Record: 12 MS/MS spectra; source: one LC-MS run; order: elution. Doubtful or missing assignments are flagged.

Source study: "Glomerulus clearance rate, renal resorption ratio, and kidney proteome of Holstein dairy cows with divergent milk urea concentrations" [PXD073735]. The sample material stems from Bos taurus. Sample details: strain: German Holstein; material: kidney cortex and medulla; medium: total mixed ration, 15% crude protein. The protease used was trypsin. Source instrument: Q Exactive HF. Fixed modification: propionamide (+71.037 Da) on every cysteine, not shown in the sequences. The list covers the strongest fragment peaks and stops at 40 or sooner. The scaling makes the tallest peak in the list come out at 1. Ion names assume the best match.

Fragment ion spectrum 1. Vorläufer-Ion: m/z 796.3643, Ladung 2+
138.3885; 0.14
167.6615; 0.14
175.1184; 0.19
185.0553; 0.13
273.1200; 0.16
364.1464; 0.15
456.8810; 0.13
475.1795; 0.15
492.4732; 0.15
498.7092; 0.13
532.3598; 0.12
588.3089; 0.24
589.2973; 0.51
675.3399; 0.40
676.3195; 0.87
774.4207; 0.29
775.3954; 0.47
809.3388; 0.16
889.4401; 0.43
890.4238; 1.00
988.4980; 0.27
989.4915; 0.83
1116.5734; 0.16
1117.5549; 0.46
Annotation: 175.1184 y1 +R, 589.2973 y5, 676.3195 y6 +S, 775.3954 y7 +V, 890.4238 y8 +D, 989.4915 y9 +V, 1117.5549 y10 +Q, 475.1795 b5, 185.0553 b2-H2O, 273.1200 int SGQ
Peptide matches:
  DSSGQQVDVSPTSQ[Deamidated]R 90%
PTMs: deamidation on Q14

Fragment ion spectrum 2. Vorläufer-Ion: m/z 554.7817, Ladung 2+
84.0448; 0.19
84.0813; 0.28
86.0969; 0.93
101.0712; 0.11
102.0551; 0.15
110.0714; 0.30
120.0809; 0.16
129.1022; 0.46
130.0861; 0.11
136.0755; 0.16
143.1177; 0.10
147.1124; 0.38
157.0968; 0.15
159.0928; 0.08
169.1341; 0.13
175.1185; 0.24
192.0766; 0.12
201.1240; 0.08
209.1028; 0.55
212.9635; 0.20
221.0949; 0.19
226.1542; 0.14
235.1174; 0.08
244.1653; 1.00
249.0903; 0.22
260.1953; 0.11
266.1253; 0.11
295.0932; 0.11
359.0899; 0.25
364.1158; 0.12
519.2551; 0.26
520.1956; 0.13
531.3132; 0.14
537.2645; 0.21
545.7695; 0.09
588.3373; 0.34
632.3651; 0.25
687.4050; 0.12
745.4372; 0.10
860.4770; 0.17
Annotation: 147.1124 y1 +K, 244.1653 y2 +P, 531.3132 y5 +SSI, 632.3651 y6 +T, 745.4372 y7 +L, 860.4770 y8 +D, 249.0903 b2 +M[Oxidation]T, 364.1158 b3 +D, 129.1022 y1-H2O, 130.0861 y1-NH3, 226.1542 y2-H2O, 221.0949 a2, 545.7695 prec-H2O++, 201.1240 int SI, 84.0813 imm K-NH3, 86.0969 imm L/I
Peptide matches:
  M[Oxidation]TDLTSSIPK 99%
PTMs: oxidation on M1

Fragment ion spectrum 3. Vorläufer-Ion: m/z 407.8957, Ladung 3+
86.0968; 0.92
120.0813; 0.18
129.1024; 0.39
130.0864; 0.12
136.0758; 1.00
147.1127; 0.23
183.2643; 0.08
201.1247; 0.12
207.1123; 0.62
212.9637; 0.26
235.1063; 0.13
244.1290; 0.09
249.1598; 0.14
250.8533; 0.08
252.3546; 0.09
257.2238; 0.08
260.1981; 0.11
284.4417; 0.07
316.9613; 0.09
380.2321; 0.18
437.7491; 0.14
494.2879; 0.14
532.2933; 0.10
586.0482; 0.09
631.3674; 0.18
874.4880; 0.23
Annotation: 147.1127 y1 +K, 260.1981 y2 +L, 532.2933 y4 +E[Methyl]E, 631.3674 y5 +V, 380.2321 y6++ +K, 874.4880 y7 +D, 437.7491 y7++, 494.2879 y8++ +I, 235.1063 b2 +AY, 129.1024 y1-H2O, 130.0864 y1-NH3, 207.1123 a2, 244.1290 int DK, 86.0968 imm L/I, 136.0758 imm Y
Peptide matches:
  AYIDKVE[Methyl]ELK 45%
  AYIDKVEE[Methyl]LK 45%

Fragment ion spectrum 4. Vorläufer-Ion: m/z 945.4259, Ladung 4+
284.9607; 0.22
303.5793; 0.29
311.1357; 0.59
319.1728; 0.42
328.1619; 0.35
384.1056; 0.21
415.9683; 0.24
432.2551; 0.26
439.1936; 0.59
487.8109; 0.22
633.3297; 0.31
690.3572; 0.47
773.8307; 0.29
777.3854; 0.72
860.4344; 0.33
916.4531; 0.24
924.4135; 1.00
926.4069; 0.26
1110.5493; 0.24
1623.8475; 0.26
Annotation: 319.1728 y3 +SGR, 432.2551 y4 +L, 633.3297 y6 +SN, 690.3572 y7 +G, 777.3854 y8 +S, 924.4135 y9 +M[Oxidation], 311.1357 b3-H2O, 439.1936 b4-H2O, 328.1619 int QAQ
Peptide matches:
  EQAQPVSLDDEAPHGPESDLFSETSSVM[Oxidation]SGSNLSGR isolated at M+2 60%
  something unlisted 40%

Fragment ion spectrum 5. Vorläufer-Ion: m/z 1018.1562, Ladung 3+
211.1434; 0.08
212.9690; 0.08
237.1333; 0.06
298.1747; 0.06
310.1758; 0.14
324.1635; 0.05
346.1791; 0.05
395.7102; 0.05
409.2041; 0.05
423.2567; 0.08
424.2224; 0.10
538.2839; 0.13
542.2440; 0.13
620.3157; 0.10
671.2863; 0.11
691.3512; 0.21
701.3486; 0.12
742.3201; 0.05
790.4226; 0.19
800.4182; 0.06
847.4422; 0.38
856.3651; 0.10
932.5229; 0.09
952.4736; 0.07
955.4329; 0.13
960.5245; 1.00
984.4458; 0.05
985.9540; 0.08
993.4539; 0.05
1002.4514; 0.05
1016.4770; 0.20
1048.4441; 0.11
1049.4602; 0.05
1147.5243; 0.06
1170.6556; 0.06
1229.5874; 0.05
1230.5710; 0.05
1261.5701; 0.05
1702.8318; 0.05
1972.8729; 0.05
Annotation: 691.3512 y6, 346.1791 y6++, 790.4226 y7 +V, 395.7102 y7++, 847.4422 y8 +G, 424.2224 y8++, 960.5245 y9 +I
Peptide matches:
  ESDEGDNVWTLLSSPSTHHIGVCALARS 60%
  something unlisted 40%

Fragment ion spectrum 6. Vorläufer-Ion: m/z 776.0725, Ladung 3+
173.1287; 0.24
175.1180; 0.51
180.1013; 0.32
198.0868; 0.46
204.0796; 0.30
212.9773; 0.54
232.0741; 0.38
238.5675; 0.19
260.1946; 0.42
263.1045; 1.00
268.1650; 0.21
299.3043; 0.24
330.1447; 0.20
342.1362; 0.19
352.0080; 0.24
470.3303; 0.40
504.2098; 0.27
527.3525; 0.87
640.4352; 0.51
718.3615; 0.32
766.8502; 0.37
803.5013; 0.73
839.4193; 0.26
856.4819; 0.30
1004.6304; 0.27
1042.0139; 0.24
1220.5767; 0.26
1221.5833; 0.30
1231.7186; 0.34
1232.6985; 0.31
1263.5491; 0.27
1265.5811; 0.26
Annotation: 260.1946 y2 +LK, 470.3303 y4 +PI, 527.3525 y5 +G, 640.4352 y6 +L, 803.5013 y7 +Y, 232.0741 b2 +GC, 204.0796 a2, 268.1650 int LGP
Peptide matches:
  GCASTGVIM[Oxidation]SVNNSLYLGPILK isolated at M+2 85%
  something unlisted 15%
PTMs: oxidation on M9

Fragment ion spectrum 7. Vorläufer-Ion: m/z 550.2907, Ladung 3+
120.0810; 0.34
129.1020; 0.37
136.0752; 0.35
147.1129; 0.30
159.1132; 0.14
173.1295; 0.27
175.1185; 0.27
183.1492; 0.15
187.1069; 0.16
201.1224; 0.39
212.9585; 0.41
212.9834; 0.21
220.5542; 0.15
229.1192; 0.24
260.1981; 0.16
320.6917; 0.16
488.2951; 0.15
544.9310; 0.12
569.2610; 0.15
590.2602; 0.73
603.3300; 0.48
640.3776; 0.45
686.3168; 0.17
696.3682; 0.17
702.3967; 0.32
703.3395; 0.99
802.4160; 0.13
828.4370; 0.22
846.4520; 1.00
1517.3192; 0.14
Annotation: 147.1129 y1 +K, 260.1981 y2 +L, 603.3300 y5 +DDL, 702.3967 y6 +V, 846.4520 y8 +GS, 590.2602 b5, 703.3395 b6 +L, 802.4160 b7 +V, 129.1020 y1-H2O, 828.4370 y8-H2O, 229.1192 b4-H2O++, 686.3168 b6-NH3, 159.1132 int SV-CO, 187.1069 int SV
Peptide matches:
  KSMQDLVGSVDDLLK isolated at M+1 99%
PTMs: none

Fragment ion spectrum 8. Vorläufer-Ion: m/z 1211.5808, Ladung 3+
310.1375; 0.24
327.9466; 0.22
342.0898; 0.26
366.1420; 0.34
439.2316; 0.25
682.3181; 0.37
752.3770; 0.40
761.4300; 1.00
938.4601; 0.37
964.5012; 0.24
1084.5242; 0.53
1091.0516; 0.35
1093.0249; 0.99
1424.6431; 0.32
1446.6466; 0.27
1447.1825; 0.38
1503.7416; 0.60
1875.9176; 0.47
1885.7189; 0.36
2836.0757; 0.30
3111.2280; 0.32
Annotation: 761.4300 y6, 1503.7416 y14, 752.3770 y14++, 1875.9176 y17 +PFQ, 938.4601 y17++, 1093.0249 y20++ +PPD, 1446.6466 y27++, 1084.5242 y20-NH3++, 310.1375 int PPD, 439.2316 int PVNQ, 682.3181 int PPDPFQ
Peptide matches:
  STPVNQLGSADFTEPPDPFQPLGADSSDPFQNKK isolated at M+1 55%
  something unlisted 45%

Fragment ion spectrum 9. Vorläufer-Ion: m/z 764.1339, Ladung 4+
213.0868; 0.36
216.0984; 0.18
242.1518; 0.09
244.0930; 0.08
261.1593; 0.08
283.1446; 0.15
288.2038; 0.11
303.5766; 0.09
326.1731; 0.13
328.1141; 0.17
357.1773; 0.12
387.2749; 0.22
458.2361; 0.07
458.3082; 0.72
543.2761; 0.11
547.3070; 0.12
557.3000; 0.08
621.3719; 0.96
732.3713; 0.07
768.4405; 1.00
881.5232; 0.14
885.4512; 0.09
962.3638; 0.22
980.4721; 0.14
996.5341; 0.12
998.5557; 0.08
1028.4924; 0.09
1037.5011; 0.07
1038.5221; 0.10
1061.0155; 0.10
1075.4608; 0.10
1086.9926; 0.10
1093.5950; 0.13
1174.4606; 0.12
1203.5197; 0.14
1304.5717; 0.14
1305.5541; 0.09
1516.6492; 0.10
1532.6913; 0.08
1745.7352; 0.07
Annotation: 288.2038 y2 +IR, 387.2749 y3 +V, 458.3082 y4 +A, 621.3719 y5 +Y, 768.4405 y6 +F, 881.5232 y7 +I, 1093.5950 y9 +PD, 547.3070 y9++, 543.2761 b5, 998.5557 b10, 980.4721 b18++, 213.0868 int DP, 216.0984 int QD-CO, 242.1518 int IQ, 244.0930 int QD, 261.1593 int IF, 326.1731 int PDI, 328.1141 int DPD, 357.1773 int IQD
Peptide matches:
  VSIQDITGALGQM[Oxidation]HDYVDPDIFYAVIR isolated at M+1 85%
  something unlisted 15%
PTMs: oxidation on M13

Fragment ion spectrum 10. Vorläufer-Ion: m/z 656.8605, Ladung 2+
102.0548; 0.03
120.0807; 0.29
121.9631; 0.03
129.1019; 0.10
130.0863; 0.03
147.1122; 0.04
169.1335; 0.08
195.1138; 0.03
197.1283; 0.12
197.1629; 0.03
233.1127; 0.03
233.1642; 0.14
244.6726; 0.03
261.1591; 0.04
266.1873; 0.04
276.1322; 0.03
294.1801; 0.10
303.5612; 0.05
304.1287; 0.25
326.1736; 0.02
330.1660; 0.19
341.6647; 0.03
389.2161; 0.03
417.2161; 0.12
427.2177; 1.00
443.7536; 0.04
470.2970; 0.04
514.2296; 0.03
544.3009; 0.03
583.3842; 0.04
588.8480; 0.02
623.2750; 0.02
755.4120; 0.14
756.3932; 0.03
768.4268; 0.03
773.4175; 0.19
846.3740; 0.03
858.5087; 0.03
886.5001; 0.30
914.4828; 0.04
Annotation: 233.1127 y2 +VD, 330.1660 y3 +P, 427.2177 y4 +P, 304.1287 b2 +[Formyl]-QF, 417.2161 b3 +I, 773.4175 b6 +DKL, 886.5001 b7 +L, 443.7536 b7++, 514.2296 b4-H2O, 755.4120 b6-H2O, 756.3932 b6-NH3, 276.1322 a2, 389.2161 a3, 858.5087 a7, 169.1335 int PV-CO, 195.1138 int PP, 197.1283 int PV, 233.1642 int FI-CO, 261.1591 int FI, 294.1801 int PPV, 470.2970 int IDKL, 120.0807 imm F
Peptide matches:
  [Formyl]-QFIDKLLPPVD 90%
PTMs: formylation on the N-terminus

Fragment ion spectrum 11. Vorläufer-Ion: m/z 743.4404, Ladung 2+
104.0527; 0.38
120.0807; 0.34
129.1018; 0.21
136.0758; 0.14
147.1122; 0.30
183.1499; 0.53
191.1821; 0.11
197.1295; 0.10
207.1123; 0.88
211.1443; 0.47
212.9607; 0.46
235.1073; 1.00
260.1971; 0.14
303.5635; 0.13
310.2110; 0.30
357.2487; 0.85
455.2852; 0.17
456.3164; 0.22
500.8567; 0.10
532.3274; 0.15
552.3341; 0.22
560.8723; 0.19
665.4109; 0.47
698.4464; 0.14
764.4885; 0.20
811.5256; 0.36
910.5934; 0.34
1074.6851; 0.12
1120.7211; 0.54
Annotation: 147.1122 y1 +K, 260.1971 y2 +L, 357.2487 y3 +P, 456.3164 y4 +V, 698.4464 y6 +EL, 811.5256 y7 +L, 910.5934 y8 +V, 1120.7211 y10 +PI, 560.8723 y10++, 235.1073 b2 +SF, 129.1018 y1-H2O, 207.1123 a2, 183.1499 int PI-CO, 197.1295 int VP, 211.1443 int PI, 310.2110 int PIV, 455.2852 int IVLE, 552.3341 int PIVLE, 104.0527 imm M, 120.0807 imm F
Peptide matches:
  SFMPIVLELVPLK 99%
PTMs: none

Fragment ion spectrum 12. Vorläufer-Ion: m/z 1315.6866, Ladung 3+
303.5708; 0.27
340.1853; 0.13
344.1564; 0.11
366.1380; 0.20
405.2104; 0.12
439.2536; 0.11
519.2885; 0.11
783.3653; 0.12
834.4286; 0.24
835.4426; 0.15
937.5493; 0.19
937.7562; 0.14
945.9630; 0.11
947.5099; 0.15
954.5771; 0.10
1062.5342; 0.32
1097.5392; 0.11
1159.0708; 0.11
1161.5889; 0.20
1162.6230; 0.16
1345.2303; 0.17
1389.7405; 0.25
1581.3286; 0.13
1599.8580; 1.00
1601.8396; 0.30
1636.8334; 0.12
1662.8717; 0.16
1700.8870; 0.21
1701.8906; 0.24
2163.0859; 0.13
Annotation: 519.2885 y5, 834.4286 y8 +SVE, 947.5099 y9 +I, 1062.5342 y10 +D, 1161.5889 y11 +V, 1389.7405 y13 +DL, 1599.8580 y15 +PI, 1700.8870 y16 +T, 405.2104 b3 +YIQ, 783.3653 b6 +SQY, 1097.5392 b10, 340.1853 int PEL, 439.2536 int PIDL, 1701.8906 y16 iso1
Peptide matches:
  YIQSQYGASVSAKPELPLFYTPIDLVDISVEMAGLK isolated at M+2 90%
PTMs: none